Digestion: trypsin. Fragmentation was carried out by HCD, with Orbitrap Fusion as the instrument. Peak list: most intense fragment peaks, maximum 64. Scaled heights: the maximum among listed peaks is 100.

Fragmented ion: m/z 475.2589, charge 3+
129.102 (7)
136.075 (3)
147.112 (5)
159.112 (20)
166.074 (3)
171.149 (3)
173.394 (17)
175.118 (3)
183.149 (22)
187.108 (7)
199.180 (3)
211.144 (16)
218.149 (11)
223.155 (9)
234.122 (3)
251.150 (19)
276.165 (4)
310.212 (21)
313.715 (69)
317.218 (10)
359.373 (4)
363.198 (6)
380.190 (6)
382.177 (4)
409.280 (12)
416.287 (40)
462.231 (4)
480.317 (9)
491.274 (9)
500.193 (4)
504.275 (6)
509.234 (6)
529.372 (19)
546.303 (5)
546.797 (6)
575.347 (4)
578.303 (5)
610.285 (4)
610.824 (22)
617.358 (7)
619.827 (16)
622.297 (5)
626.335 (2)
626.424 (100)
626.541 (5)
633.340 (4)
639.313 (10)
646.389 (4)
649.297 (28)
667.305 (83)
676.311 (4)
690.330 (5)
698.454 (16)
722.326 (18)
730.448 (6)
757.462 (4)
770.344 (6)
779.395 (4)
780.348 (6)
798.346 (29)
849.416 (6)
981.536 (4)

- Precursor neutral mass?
  The m/z less the proton mass (1.00728), all multiplied by 3, is 1422.755 Da.

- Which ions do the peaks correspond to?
  m/z 147.112: y1
m/z 218.149: y2
m/z 317.218: y3
m/z 159.112: y3^2+
m/z 416.287: y4
m/z 529.372: y5
m/z 626.424: y6
m/z 313.715: y6^2+
m/z 757.462: y7
m/z 251.150: b2
m/z 380.190: b3
m/z 509.234: b4
m/z 610.285: b5
m/z 667.305: b6
m/z 798.346: b7
m/z 129.102: y1-18
m/z 578.303: y11-18^2+
m/z 649.297: b6-18
m/z 223.155: a2
m/z 639.313: a6
m/z 770.344: a7
m/z 183.149: int. PI-28
m/z 211.144: int. PI
m/z 310.212: int. PIV
m/z 409.280: int. PIVV
m/z 480.317: int. PIVVA

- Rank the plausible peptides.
  LHEETGMPIVVAK (99%)